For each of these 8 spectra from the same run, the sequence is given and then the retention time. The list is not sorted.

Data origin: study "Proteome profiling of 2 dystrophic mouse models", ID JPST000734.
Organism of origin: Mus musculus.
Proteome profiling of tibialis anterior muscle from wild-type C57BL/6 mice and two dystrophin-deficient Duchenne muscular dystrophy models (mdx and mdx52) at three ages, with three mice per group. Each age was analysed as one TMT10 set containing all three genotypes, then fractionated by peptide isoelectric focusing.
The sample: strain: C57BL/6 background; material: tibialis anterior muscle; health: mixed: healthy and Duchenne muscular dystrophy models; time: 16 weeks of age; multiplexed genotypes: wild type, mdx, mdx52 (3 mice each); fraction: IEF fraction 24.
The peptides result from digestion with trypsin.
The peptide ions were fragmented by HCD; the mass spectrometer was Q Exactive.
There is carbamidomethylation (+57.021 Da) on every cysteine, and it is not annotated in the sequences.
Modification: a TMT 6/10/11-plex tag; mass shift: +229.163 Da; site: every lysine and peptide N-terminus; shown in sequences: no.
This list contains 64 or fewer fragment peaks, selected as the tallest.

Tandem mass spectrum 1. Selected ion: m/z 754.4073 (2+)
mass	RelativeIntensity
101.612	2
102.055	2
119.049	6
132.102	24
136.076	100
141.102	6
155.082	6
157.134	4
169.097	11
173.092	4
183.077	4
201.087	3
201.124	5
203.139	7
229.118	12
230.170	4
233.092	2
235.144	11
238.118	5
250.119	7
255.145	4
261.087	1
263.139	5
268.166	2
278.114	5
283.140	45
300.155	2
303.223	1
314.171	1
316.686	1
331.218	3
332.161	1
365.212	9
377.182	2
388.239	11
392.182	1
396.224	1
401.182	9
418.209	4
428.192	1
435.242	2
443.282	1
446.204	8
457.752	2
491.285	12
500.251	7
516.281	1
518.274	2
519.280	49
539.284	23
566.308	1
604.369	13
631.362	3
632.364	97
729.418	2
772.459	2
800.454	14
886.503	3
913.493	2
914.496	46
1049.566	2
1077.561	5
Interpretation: TGMLPANYVEAI
Certainty: 99%
Not ruled out: none in contention
Annotation: 132.102 -> y1, 203.139 -> y2, 331.218 -> b1, 388.239 -> b2, 519.280 -> b3, 632.364 -> b4, 729.418 -> b5, 800.454 -> b6, 914.496 -> b7, 1077.561 -> b8, 314.171 -> y3-H2O, 303.223 -> a1, 491.285 -> a3, 604.369 -> a4, 772.459 -> a6, 886.503 -> a7, 1049.566 -> a8, 141.102 -> internal-PA-CO, 169.097 -> internal-PA, 173.092 -> internal-EA-CO, 183.077 -> internal-EA-H2O, 201.087 -> internal-EA, 201.124 -> internal-VE-CO, 229.118 -> internal-VE, 235.144 -> internal-YV-CO, 250.119 -> internal-NY-CO, 263.139 -> internal-YV, 278.114 -> internal-NY, 283.140 -> internal-PAN, 300.155 -> internal-VEA, 377.182 -> internal-NYV, 392.182 -> internal-YVE, 396.224 -> internal-LPAN, 446.204 -> internal-PANY, 102.055 -> imm. E, 136.076 -> imm. Y, 230.170 -> whole tag
tR = 59.3 min

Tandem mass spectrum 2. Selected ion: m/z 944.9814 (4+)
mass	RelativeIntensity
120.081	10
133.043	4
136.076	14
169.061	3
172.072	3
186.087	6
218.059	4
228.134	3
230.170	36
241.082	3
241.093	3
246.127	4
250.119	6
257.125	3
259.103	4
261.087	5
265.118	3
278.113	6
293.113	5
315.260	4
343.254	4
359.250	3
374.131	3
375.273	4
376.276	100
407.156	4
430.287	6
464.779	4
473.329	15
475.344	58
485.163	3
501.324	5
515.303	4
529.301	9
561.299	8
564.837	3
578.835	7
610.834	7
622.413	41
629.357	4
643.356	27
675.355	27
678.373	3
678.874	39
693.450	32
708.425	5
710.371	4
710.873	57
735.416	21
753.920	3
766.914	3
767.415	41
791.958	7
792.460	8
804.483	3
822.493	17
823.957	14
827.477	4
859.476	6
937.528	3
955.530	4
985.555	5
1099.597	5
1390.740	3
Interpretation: M(ox)KEEEVEALLAGQEDSNGCINYEAFVK
Certainty: 99%
Not ruled out: none in contention
Annotation: 376.276 -> y1, 475.344 -> y2, 622.413 -> y3, 693.450 -> y4, 822.493 -> y5, 985.555 -> y6, 1099.597 -> y7, 561.299 -> b5(2+), 610.834 -> b6(2+), 675.355 -> b7(2+), 710.873 -> b8(2+), 767.415 -> b9(2+), 823.957 -> b10(2+), 859.476 -> b11(2+), 359.250 -> y1-NH3, 804.483 -> y5-H2O, 172.072 -> internal-NG, 186.087 -> internal-GQ, 218.059 -> internal-GC, 228.134 -> internal-IN, 241.093 -> internal-SNG-H2O, 250.119 -> internal-NY-CO, 257.125 -> internal-AGQ, 259.103 -> internal-SNG, 265.118 -> internal-YE-CO, 278.113 -> internal-NY, 293.113 -> internal-YE, 374.131 -> internal-DSNG, 407.156 -> internal-NYE, 120.081 -> imm. F, 133.043 -> imm. C(cam), 136.076 -> imm. Y, 230.170 -> whole tag
tR = 56.0 min

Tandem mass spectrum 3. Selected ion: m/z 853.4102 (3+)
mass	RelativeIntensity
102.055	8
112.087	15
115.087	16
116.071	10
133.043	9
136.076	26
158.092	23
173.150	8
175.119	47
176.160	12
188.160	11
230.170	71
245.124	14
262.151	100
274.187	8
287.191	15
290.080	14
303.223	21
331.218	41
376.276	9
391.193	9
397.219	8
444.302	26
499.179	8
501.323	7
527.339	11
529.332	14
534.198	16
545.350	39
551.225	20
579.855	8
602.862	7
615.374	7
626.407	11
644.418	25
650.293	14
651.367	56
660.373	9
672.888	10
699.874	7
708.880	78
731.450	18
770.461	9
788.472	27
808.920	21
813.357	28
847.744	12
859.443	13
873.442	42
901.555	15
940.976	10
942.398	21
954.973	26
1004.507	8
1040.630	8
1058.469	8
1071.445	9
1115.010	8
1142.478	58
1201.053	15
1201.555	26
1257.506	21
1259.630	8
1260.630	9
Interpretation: TLTVSGLREDDAEEYVCESR
Certainty: 99%
Not ruled out: none in contention
Annotation: 175.119 -> y1, 262.151 -> y2, 391.193 -> y3, 551.225 -> y4, 650.293 -> y5, 813.357 -> y6, 942.398 -> y7, 1071.445 -> y8, 1142.478 -> y9, 1257.506 -> y10, 331.218 -> b1, 444.302 -> b2, 545.350 -> b3, 644.418 -> b4, 731.450 -> b5, 788.472 -> b6, 901.555 -> b7, 529.332 -> b8(2+), 651.367 -> b10(2+), 708.880 -> b11(2+), 808.920 -> b13(2+), 873.442 -> b14(2+), 954.973 -> b15(2+), 1004.507 -> b16(2+), 158.092 -> y1-NH3, 245.124 -> y2-NH3, 534.198 -> y4-NH3, 527.339 -> b3-H2O, 626.407 -> b4-H2O, 770.461 -> b6-H2O, 1040.630 -> b8-NH3, 699.874 -> b11-H2O(2+), 303.223 -> a1, 847.744 -> precursor-NH3(3+), 290.080 -> internal-CE, 102.055 -> imm. E, 112.087 -> imm. R-NH3, 133.043 -> imm. C(cam), 136.076 -> imm. Y, 230.170 -> whole tag
tR = 45.2 min

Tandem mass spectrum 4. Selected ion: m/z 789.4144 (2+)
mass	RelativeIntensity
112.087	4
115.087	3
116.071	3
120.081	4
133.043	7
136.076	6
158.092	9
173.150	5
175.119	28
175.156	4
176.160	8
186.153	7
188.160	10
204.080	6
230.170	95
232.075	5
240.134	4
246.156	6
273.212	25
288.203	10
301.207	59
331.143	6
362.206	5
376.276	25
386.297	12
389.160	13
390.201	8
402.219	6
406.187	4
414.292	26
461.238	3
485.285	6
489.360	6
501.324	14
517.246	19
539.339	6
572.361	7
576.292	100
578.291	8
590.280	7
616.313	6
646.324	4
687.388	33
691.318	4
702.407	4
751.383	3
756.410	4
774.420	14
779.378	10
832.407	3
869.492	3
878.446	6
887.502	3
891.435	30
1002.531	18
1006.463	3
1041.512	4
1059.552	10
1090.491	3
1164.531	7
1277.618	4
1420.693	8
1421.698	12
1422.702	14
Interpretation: AISADSIDGICAR
Certainty: 99%
Not ruled out: none in contention
Annotation: 175.119 -> y1, 246.156 -> y2, 406.187 -> y3, 576.292 -> y5, 691.318 -> y6, 891.435 -> y8, 1006.463 -> y9, 1164.531 -> y11, 1277.618 -> y12, 301.207 -> b1, 414.292 -> b2, 501.324 -> b3, 572.361 -> b4, 687.388 -> b5, 774.420 -> b6, 887.502 -> b7, 1002.531 -> b8, 1059.552 -> b9, 158.092 -> y1-NH3, 389.160 -> y3-NH3, 756.410 -> b6-H2O, 869.492 -> b7-H2O, 273.212 -> a1, 386.297 -> a2, 204.080 -> internal-CA-CO, 232.075 -> internal-CA, 331.143 -> internal-GIC, 112.087 -> imm. R-NH3, 133.043 -> imm. C(cam), 230.170 -> whole tag
tR = 44.6 min

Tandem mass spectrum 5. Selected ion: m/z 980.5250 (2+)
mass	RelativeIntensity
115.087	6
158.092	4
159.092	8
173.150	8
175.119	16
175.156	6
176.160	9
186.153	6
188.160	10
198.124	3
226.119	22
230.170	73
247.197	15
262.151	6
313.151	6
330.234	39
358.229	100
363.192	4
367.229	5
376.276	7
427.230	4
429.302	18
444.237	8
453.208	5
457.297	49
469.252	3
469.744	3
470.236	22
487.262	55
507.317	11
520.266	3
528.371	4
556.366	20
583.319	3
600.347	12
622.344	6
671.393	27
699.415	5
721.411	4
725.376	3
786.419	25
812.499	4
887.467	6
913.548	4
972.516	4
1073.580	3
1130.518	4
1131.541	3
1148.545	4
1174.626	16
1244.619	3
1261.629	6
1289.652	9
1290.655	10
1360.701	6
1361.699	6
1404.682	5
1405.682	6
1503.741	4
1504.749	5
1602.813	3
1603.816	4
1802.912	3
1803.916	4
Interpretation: QVVDDTCTLVIPQSR
Certainty: 99%
Not ruled out: none in contention
Annotation: 175.119 -> y1, 262.151 -> y2, 487.262 -> y4, 600.347 -> y5, 699.415 -> y6, 812.499 -> y7, 913.548 -> y8, 1073.580 -> y9, 1174.626 -> y10, 1289.652 -> y11, 1404.682 -> y12, 1503.741 -> y13, 1602.813 -> y14, 358.229 -> b1, 457.297 -> b2, 556.366 -> b3, 671.393 -> b4, 786.419 -> b5, 887.467 -> b6, 1148.545 -> b8, 1261.629 -> b9, 1360.701 -> b10, 158.092 -> y1-NH3, 469.252 -> y4-H2O, 470.236 -> y4-NH3, 583.319 -> y5-NH3, 330.234 -> a1, 429.302 -> a2, 528.371 -> a3, 198.124 -> internal-PQ-CO, 226.119 -> internal-PQ, 313.151 -> internal-PQS, 230.170 -> whole tag, 1290.655 -> y11+i, 1361.699 -> b10+i, 1405.682 -> y12+i, 1504.749 -> y13+i, 1603.816 -> y14+i
tR = 47.8 min

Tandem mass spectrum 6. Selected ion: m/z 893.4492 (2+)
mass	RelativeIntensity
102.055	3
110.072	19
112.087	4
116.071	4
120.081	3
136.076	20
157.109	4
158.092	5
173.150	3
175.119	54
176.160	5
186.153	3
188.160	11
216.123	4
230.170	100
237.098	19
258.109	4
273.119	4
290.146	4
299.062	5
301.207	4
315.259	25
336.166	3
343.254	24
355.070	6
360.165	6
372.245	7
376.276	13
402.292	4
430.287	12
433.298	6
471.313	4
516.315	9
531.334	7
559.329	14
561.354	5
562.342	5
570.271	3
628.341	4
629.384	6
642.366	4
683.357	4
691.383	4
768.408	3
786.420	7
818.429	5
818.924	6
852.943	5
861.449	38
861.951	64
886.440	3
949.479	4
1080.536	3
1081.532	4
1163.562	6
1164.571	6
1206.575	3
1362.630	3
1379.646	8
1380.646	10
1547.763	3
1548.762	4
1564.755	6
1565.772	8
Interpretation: ISEM(ox)GSYQELLDR
Certainty: 99%
Not ruled out: none in contention
Annotation: 175.119 -> y1, 290.146 -> y2, 516.315 -> y4, 1080.536 -> y9, 343.254 -> b1, 430.287 -> b2, 559.329 -> b3, 157.109 -> y1-H2O, 158.092 -> y1-NH3, 273.119 -> y2-NH3, 1379.646 -> y12-CH4SO, 642.366 -> b4-CH4SO, 786.420 -> b6-CH4SO, 949.479 -> b7-CH4SO, 315.259 -> a1, 402.292 -> a2, 531.334 -> a3, 861.449 -> precursor-CH4SO(2+), 102.055 -> imm. E, 112.087 -> imm. R-NH3, 136.076 -> imm. Y, 230.170 -> whole tag, 861.951 -> precursor-CH4SO(2+)+i, 1081.532 -> y9+i, 1380.646 -> y12-CH4SO+i
tR = 47.4 min

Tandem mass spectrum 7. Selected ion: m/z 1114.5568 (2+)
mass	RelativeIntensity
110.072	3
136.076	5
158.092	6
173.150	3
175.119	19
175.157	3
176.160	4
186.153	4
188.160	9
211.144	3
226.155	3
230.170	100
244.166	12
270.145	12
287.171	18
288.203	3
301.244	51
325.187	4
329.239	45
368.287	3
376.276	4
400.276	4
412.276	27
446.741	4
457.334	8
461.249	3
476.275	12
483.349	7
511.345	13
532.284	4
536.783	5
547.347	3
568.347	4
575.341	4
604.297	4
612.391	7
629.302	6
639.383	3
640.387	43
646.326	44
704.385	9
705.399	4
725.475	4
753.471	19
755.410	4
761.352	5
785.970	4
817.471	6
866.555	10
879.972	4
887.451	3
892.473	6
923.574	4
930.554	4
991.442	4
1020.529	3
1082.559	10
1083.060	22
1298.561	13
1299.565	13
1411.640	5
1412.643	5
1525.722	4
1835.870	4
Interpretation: VM(ox)VELLGSYTEDNASQAR
Certainty: 99%
Not ruled out: none in contention
Annotation: 175.119 -> y1, 461.249 -> y4, 532.284 -> y5, 646.326 -> y6, 761.352 -> y7, 991.442 -> y9, 1298.561 -> y12, 1411.640 -> y13, 329.239 -> b1, 476.275 -> b2, 575.341 -> b3, 704.385 -> b4, 817.471 -> b5, 930.554 -> b6, 158.092 -> y1-NH3, 629.302 -> y6-NH3, 1835.870 -> y17-CH4SO, 412.276 -> b2-CH4SO, 511.345 -> b3-CH4SO, 640.387 -> b4-CH4SO, 753.471 -> b5-CH4SO, 866.555 -> b6-CH4SO, 923.574 -> b7-CH4SO, 301.244 -> a1, 547.347 -> a3, 1082.559 -> precursor-CH4SO(2+), 136.076 -> imm. Y, 230.170 -> whole tag, 1083.060 -> precursor-CH4SO(2+)+i, 1299.565 -> y12+i, 1412.643 -> y13+i
tR = 51.3 min

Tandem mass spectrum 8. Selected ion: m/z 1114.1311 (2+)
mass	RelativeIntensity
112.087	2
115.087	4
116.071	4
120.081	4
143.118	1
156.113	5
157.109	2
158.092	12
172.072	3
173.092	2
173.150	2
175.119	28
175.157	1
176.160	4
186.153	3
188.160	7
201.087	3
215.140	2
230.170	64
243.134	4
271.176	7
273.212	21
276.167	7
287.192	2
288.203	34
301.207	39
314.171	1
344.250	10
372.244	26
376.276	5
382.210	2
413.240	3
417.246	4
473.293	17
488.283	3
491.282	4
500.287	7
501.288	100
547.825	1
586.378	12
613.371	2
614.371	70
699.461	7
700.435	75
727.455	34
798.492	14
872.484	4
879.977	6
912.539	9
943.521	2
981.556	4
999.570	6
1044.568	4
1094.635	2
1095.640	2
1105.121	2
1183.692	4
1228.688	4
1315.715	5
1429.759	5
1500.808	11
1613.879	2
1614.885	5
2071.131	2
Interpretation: AAELIANSLATAGDGLIELR
Certainty: 99%
Not ruled out: none in contention
Annotation: 175.119 -> y1, 288.203 -> y2, 417.246 -> y3, 700.435 -> y6, 872.484 -> y8, 943.521 -> y9, 1044.568 -> y10, 1228.688 -> y12, 1315.715 -> y13, 1429.759 -> y14, 1500.808 -> y15, 1613.879 -> y16, 301.207 -> b1, 372.244 -> b2, 501.288 -> b3, 614.371 -> b4, 727.455 -> b5, 798.492 -> b6, 912.539 -> b7, 999.570 -> b8, 1183.692 -> b10, 157.109 -> y1-H2O, 158.092 -> y1-NH3, 271.176 -> y2-NH3, 981.556 -> b8-H2O, 1094.635 -> b9-H2O, 273.212 -> a1, 344.250 -> a2, 473.293 -> a3, 586.378 -> a4, 699.461 -> a5, 1105.121 -> precursor-H2O(2+), 173.092 -> internal-AT, 201.087 -> internal-AE, 215.140 -> internal-EL-CO, 243.134 -> internal-EL, 314.171 -> internal-AEL, 413.240 -> internal-GLIE, 112.087 -> imm. R-NH3, 230.170 -> whole tag, 1095.640 -> b9-H2O+i
tR = 60.7 min